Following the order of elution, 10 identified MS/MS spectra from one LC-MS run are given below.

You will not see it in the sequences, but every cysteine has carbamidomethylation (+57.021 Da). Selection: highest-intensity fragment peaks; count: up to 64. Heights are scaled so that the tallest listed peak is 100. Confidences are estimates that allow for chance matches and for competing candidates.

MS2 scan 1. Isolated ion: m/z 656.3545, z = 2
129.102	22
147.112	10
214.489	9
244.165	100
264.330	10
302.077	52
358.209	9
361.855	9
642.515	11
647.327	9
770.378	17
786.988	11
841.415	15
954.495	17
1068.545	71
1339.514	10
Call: VVNRGEDAINPK [0.90]
Mods: none
Monoisotopic mass: 1310.6943 Da
Intensity explained: 68%
Organism: Liquorilactobacillus hordei
Peak annotations:
| m/z | ion |
|---|---|
| 129.102 | y1-18 |
| 147.112 | y1 |
| 244.165 | y2 |
| 358.209 | y3 |
| 770.378 | b7 |
| 841.415 | b8 |
| 954.495 | b9 |
| 1068.545 | b10 |

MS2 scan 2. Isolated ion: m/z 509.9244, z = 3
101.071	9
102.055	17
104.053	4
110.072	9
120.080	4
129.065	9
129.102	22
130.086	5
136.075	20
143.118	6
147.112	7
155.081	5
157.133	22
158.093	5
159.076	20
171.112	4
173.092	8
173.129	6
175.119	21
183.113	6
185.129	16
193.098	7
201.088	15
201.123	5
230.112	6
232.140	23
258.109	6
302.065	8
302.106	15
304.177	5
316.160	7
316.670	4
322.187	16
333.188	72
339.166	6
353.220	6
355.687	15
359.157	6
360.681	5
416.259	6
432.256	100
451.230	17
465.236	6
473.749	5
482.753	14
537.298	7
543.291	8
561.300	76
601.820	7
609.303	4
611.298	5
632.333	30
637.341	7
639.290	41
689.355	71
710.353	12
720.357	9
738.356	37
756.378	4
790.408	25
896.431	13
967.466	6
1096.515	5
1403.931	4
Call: ALHEMGVTGAEVTGR [0.99]
Mods: none
Monoisotopic mass: 1526.7511 Da
Intensity explained: 80%
Peak annotations:
| m/z | ion |
|---|---|
| 101.071 | internal GA-28 |
| 102.055 | imm(E) |
| 104.053 | imm(M) |
| 110.072 | imm(H) |
| 129.065 | internal GA |
| 157.133 | a2 |
| 158.093 | y1-17 |
| 159.076 | internal TG |
| 173.092 | internal AE-28 |
| 173.129 | internal VT-28 |
| 175.119 | y1 |
| 183.113 | internal VT-18 |
| 185.129 | b2 |
| 201.088 | internal AE |
| 201.123 | internal VT |
| 230.112 | internal TGA |
| 232.140 | y2 |
| 258.109 | internal GAE |
| 304.177 | b3-18 |
| 316.160 | y3-17 |
| 316.670 | y6(2+) |
| 322.187 | b3 |
| 333.188 | y3 |
| 359.157 | internal TGAE |
| 360.681 | b7-18(2+) |
| 432.256 | y4 |
| 451.230 | b4 |
| 465.236 | y10-17(2+) |
| 473.749 | y10(2+) |
| 543.291 | y5-18 |
| 561.300 | y5 |
| 611.298 | a6 |
| 632.333 | y6 |
| 639.290 | b6 |
| 689.355 | y7 |
| 720.357 | b7-18 |
| 738.356 | b7 |
| 790.408 | y8 |
| 896.431 | b9 |
| 967.466 | b10 |
| 1096.515 | b11 |

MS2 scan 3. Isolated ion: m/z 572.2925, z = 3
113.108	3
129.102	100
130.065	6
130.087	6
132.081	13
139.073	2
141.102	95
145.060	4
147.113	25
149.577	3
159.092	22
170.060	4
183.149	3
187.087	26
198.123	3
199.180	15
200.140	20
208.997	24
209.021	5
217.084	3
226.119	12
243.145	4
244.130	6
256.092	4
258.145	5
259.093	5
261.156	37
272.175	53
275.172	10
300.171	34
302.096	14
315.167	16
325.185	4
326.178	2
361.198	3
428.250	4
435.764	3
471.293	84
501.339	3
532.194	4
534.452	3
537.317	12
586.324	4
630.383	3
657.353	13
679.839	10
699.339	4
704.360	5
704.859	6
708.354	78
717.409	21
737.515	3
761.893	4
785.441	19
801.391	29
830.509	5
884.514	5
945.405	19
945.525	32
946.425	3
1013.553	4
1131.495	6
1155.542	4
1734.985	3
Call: LWGSEEEVKADPINK [0.99]
Mods: none
Monoisotopic mass: 1713.8574 Da
Intensity explained: 60%
Organism: Liquorilactobacillus hordei
Peak annotations:
| m/z | ion |
|---|---|
| 129.102 | y1-18 |
| 130.087 | y1-17 |
| 145.060 | internal GS |
| 147.113 | y1 |
| 159.092 | imm(W) |
| 200.140 | internal KA |
| 217.084 | internal SE |
| 243.145 | y2-18 |
| 244.130 | y2-17 |
| 259.093 | internal EE |
| 261.156 | y2 |
| 272.175 | a2 |
| 300.171 | b2 |
| 315.167 | internal KAD |
| 325.185 | internal PIN |
| 428.250 | internal EVKA |
| 471.293 | y4 |
| 586.324 | y5 |
| 657.353 | y6 |
| 679.839 | y12(2+) |
| 699.339 | y13-18(2+) |
| 708.354 | y13(2+) |
| 785.441 | y7 |
| 801.391 | y14(2+) |
| 884.514 | y8 |
| 1013.553 | y9 |

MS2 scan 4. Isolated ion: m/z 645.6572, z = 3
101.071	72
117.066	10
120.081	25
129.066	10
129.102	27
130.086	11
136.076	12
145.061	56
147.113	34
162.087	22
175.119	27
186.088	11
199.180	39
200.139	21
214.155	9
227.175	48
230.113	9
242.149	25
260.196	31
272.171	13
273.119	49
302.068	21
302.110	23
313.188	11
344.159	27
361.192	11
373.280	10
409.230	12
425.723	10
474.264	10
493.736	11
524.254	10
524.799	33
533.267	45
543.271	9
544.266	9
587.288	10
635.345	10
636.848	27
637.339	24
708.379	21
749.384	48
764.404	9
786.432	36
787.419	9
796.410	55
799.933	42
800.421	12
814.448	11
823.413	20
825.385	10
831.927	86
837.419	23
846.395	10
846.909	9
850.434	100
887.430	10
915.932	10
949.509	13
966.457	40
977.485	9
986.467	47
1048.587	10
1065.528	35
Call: SGQASRPTSNVTNM[+15.9949]DILK [0.99]
Mods: oxidation on M14
Monoisotopic mass: 1933.9527 Da
Intensity explained: 54%
Organism: Liquorilactobacillus hordei
Peak annotations:
| m/z | ion |
|---|---|
| 101.071 | imm(Q) |
| 117.066 | a2 |
| 129.102 | y1-18 |
| 130.086 | y1-17 |
| 145.061 | b2 |
| 147.113 | y1 |
| 186.088 | internal GQ |
| 260.196 | y2 |
| 273.119 | b3 |
| 344.159 | b4 |
| 373.280 | y3 |
| 425.723 | y7(2+) |
| 493.736 | b10(2+) |
| 543.271 | b11(2+) |
| 587.288 | b6 |
| 635.345 | y5 |
| 749.384 | y6 |
| 764.404 | y14-64(2+) |
| 786.432 | y7-64 |
| 796.410 | y14(2+) |
| 799.933 | y15-64(2+) |
| 823.413 | y15-17(2+) |
| 831.927 | y15(2+) |
| 850.434 | y7 |
| 949.509 | y8 |
| 986.467 | b10 |
Probable co-eluting peptide: LLVEEAIDHPR [z=2] - y1 175.119, b2 227.175, y2 272.171, y3 409.230, y4 524.254, y5 637.339, y6 708.379, y7 837.419, y8 966.457, y9 1065.528

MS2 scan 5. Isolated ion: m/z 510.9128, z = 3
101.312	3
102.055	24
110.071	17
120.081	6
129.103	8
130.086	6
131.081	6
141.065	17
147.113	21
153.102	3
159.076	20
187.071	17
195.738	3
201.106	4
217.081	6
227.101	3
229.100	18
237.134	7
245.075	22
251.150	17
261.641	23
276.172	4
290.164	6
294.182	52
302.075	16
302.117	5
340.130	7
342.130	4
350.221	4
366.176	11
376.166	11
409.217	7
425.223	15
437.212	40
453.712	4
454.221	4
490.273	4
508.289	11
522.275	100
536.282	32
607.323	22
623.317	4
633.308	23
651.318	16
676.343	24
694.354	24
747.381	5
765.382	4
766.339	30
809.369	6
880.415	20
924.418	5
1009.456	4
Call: ADIHVASADEPMFK [0.99]
Mods: none
Monoisotopic mass: 1529.7184 Da
Intensity explained: 89%
Organism: Liquorilactobacillus hordei
Peak annotations:
| m/z | ion |
|---|---|
| 102.055 | imm(E) |
| 110.071 | imm(H) |
| 120.081 | imm(F) |
| 129.103 | y1-18 |
| 130.086 | y1-17 |
| 147.113 | y1 |
| 159.076 | a2 |
| 187.071 | b2 |
| 201.106 | internal PM-28 |
| 217.081 | internal DE-28 |
| 227.101 | internal EP |
| 229.100 | internal PM |
| 237.134 | internal HV |
| 245.075 | internal DE |
| 251.150 | internal IH |
| 261.641 | y4(2+) |
| 276.172 | y2-18 |
| 294.182 | y2 |
| 342.130 | internal DEP |
| 350.221 | internal IHV |
| 366.176 | internal DIH |
| 376.166 | internal PMF |
| 409.217 | a4 |
| 425.223 | y3 |
| 437.212 | b4 |
| 453.712 | y8-18(2+) |
| 508.289 | a5 |
| 522.275 | y4 |
| 536.282 | b5 |
| 607.323 | b6 |
| 633.308 | y5-18 |
| 651.318 | y5 |
| 676.343 | b7-18 |
| 694.354 | b7 |
| 747.381 | b8-18 |
| 765.382 | b8 |
| 766.339 | y6 |
| 880.415 | b9 |
| 924.418 | y8 |
| 1009.456 | b10 |

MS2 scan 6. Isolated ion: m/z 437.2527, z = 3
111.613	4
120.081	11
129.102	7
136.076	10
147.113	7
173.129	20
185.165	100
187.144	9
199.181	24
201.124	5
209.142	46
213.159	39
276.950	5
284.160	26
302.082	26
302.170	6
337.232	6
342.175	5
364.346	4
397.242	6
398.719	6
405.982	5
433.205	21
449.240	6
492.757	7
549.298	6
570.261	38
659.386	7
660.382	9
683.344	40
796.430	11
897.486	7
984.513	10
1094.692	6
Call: VLLSTIIHGNDK [0.99]
Mods: none
Monoisotopic mass: 1308.7402 Da
Intensity explained: 67%
Organism: Liquorilactobacillus hordei
Peak annotations:
| m/z | ion |
|---|---|
| 129.102 | y1-18 |
| 147.113 | y1 |
| 173.129 | internal LS-28 |
| 185.165 | a2 |
| 201.124 | internal LS |
| 213.159 | b2 |
| 284.160 | internal LST-18 |
| 302.170 | internal LST |
| 342.175 | y6(2+) |
| 398.719 | y7(2+) |
| 433.205 | y4 |
| 449.240 | y8(2+) |
| 492.757 | y9(2+) |
| 549.298 | y10(2+) |
| 570.261 | y5 |
| 683.344 | y6 |
| 796.430 | y7 |
| 897.486 | y8 |
| 984.513 | y9 |

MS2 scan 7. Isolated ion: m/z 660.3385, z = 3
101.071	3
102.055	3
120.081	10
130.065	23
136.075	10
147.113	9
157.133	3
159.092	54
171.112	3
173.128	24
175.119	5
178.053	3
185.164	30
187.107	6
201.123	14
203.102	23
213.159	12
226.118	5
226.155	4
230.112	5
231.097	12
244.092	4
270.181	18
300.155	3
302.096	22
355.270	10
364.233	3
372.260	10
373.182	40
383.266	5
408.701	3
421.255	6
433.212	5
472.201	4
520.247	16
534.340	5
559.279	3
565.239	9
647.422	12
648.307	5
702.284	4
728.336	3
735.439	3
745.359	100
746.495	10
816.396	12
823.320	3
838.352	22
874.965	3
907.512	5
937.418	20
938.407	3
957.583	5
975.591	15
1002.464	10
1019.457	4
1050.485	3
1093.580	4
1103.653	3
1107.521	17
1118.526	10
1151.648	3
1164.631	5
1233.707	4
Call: TEGDALDLADATALSYPKK [0.90]
Mods: none
Monoisotopic mass: 1977.9895 Da
Intensity explained: 13%
Peak annotations:
| m/z | ion |
|---|---|
| 102.055 | imm(E) |
| 136.075 | imm(Y) |
| 147.113 | y1 |
| 203.102 | a2 |
| 231.097 | b2 |
| 372.260 | y3 |
| 702.284 | b7 |
| 735.439 | y6 |
| 874.965 | y17(2+) |
| 907.512 | y8 |
| 1093.580 | y10 |
| 1164.631 | y11 |
Probable co-eluting peptide: LLHGIIVTQWAPQSGSNR [z=3] - y1 175.119, b3 364.233, b4 421.255, y4 433.212, y5 520.247, b5 534.340, b6 647.422, y6 648.307, y7 745.359, b7 746.495, y8 816.396, b9 975.591

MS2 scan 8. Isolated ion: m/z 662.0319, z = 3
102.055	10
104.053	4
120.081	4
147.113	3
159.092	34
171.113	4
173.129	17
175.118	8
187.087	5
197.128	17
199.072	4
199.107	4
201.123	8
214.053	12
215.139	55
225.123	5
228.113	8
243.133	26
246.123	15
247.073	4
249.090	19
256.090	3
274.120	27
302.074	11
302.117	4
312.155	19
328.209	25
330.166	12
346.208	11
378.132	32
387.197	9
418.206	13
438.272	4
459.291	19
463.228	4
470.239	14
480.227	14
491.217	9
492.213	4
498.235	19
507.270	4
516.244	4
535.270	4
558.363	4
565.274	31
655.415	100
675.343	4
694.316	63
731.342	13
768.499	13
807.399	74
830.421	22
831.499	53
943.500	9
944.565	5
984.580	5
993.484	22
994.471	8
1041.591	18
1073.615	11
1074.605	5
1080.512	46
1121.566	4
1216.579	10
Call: MDNKLEVIGSELPVLQAK [0.99]
Mods: none
Monoisotopic mass: 1983.0711 Da
Intensity explained: 30%
Organism: Liquorilactobacillus hordei
Peak annotations:
| m/z | ion |
|---|---|
| 102.055 | imm(E) |
| 104.053 | imm(M) |
| 147.113 | y1 |
| 201.123 | y2-17 |
| 247.073 | b2 |
| 312.155 | internal SEL-18 |
| 328.209 | y6(2+) |
| 330.166 | internal SEL |
| 346.208 | y3 |
| 438.272 | internal PVLQ |
| 459.291 | y4 |
| 535.270 | b10-18(2+) |
| 558.363 | y5 |
| 655.415 | y6 |
| 731.342 | b6 |
| 768.499 | y7 |
| 830.421 | b7 |
| 943.500 | b8 |
| 984.580 | y9 |
| 1041.591 | y10 |
| 1216.579 | b11 |

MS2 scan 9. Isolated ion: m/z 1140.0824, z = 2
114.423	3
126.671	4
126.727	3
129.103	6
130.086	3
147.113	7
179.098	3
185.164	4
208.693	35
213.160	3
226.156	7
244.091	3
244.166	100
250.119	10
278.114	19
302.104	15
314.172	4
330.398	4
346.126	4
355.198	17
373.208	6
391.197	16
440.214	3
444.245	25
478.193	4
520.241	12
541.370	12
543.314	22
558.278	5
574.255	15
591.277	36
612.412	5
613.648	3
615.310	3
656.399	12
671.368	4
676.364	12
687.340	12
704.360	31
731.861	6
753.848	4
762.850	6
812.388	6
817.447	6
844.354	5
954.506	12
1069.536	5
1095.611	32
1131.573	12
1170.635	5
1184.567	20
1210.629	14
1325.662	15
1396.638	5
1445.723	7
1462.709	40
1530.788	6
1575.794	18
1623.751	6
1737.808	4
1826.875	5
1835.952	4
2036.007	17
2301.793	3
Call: NYIEALIHDDPDQVIVAEPK [0.99]
Mods: none
Monoisotopic mass: 2278.1481 Da
Intensity explained: 81%
Organism: Liquorilactobacillus hordei
Peak annotations:
| m/z | ion |
|---|---|
| 129.103 | y1-18 |
| 130.086 | y1-17 |
| 147.113 | y1 |
| 185.164 | internal VI-28 |
| 213.160 | internal VI |
| 226.156 | y2-18 |
| 244.091 | internal DQ |
| 244.166 | y2 |
| 250.119 | a2 |
| 278.114 | b2 |
| 314.172 | internal IEA |
| 355.198 | y3-18 |
| 373.208 | y3 |
| 391.197 | b3 |
| 440.214 | internal PDQV |
| 444.245 | y4 |
| 520.241 | b4 |
| 543.314 | y5 |
| 574.255 | b5-17 |
| 591.277 | b5 |
| 656.399 | y6 |
| 676.364 | a6 |
| 687.340 | b6-17 |
| 704.360 | b6 |
| 731.861 | y13(2+) |
| 753.848 | b13-18(2+) |
| 762.850 | b13(2+) |
| 812.388 | b14(2+) |
| 817.447 | b7 |
| 954.506 | b8 |
| 1069.536 | b9 |
| 1095.611 | y10 |
| 1131.573 | parent-17(2+) |
| 1184.567 | b10 |
| 1210.629 | y11 |
| 1325.662 | y12 |
| 1396.638 | b12 |
| 1462.709 | y13 |
| 1575.794 | y14 |
| 1623.751 | b14 |
| 2036.007 | b18 |

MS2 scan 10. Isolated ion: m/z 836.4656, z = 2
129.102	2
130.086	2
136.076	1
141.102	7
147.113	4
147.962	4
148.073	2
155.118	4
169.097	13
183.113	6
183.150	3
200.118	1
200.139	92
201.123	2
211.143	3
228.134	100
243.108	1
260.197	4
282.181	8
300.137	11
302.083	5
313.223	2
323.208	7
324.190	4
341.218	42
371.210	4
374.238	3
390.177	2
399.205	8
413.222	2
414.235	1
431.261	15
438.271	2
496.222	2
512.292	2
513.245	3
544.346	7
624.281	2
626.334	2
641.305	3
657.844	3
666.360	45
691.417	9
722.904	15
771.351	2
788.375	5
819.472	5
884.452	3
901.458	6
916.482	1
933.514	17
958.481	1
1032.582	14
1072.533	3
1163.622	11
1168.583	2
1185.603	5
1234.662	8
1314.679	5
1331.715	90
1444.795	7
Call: NILPAMVNQFIGNIK [0.99]
Mods: none
Monoisotopic mass: 1670.9178 Da
Intensity explained: 90%
Organism: Liquorilactobacillus nagelii
Peak annotations:
| m/z | ion |
|---|---|
| 129.102 | y1-18 |
| 130.086 | y1-17 |
| 141.102 | internal PA-28 |
| 147.113 | y1 |
| 169.097 | internal PA |
| 183.150 | internal LP-28 |
| 200.139 | a2 |
| 211.143 | internal LP |
| 228.134 | b2 |
| 243.108 | internal NQ |
| 260.197 | y2 |
| 282.181 | internal LPA |
| 300.137 | internal PAM |
| 313.223 | a3 |
| 323.208 | b3-18 |
| 324.190 | b3-17 |
| 341.218 | b3 |
| 374.238 | y3 |
| 390.177 | internal NQF |
| 399.205 | internal PAMV |
| 413.222 | internal LPAM |
| 414.235 | y4-17 |
| 431.261 | y4 |
| 438.271 | b4 |
| 513.245 | internal PAMVN |
| 544.346 | y5 |
| 641.305 | internal PAMVNQ |
| 657.844 | y12-17(2+) |
| 666.360 | y12(2+) |
| 691.417 | y6 |
| 722.904 | y13(2+) |
| 819.472 | y7 |
| 916.482 | y8-17 |
| 933.514 | y8 |
| 1032.582 | y9 |
| 1163.622 | y10 |
| 1234.662 | y11 |
| 1314.679 | y12-17 |
| 1331.715 | y12 |
| 1444.795 | y13 |

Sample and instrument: Cultures TCA-precipitated, acetone washed, urea lysis with glass-bead disruption, DTT reduction, chloroacetamide alkylation, trypsin digestion, C18 desalting; nanoLC C18 120 min gradient on Q Exactive HF, data-dependent HCD, label-free. Sample details: organism: Liquorilactobacillus hordei; strain: TMW 1.1822; material: whole culture cells; treatment: none (single culture); time: 10 hour; medium: water kefir medium. Digestion: trypsin. Fragment spectra were generated by HCD and measured on Q Exactive HF.